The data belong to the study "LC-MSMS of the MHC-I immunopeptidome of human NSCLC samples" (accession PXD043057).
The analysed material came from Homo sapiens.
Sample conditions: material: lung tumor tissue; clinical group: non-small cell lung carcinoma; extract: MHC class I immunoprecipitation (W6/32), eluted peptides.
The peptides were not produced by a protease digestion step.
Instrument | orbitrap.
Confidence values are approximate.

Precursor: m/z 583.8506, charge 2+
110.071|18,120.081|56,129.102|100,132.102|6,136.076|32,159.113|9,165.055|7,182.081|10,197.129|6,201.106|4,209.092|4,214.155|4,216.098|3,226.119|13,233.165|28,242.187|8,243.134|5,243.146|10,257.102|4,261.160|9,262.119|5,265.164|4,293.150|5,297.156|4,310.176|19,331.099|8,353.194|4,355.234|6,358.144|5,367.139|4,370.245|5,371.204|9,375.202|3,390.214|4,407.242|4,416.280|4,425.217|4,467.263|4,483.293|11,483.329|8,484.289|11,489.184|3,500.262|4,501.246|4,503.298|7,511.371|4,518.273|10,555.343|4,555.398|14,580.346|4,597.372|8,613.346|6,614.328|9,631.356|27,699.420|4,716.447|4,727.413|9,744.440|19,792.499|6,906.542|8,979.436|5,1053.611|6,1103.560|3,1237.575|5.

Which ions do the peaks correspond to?
182.08 -> y1 +Y; 310.18 -> y2 +K; 792.50 -> y6; 906.54 -> y7 +N; 1053.61 -> y8 +F; 261.16 -> b2 +IF; 375.20 -> b3 +N; 503.30 -> b4 +K; 631.36 -> b5 +Q; 744.44 -> b6 +I; 293.15 -> y2-NH3; 613.35 -> b5-H2O; 614.33 -> b5-NH3; 727.41 -> b6-NH3; 233.17 -> a2; 716.45 -> a6; 242.19 -> internal LK; 243.15 -> internal NK; 262.12 -> internal FN; 355.23 -> internal QIL; 370.25 -> internal KQI; 371.20 -> internal NKQ; 390.21 -> internal FNK; 483.33 -> internal KQIL; 484.29 -> internal NKQI; 518.27 -> internal FNKQ; 120.08 -> F immonium; 136.08 -> Y immonium

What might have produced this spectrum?
IFNKQILKY (99%)

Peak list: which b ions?
b2, b3, b4, b5 and b6.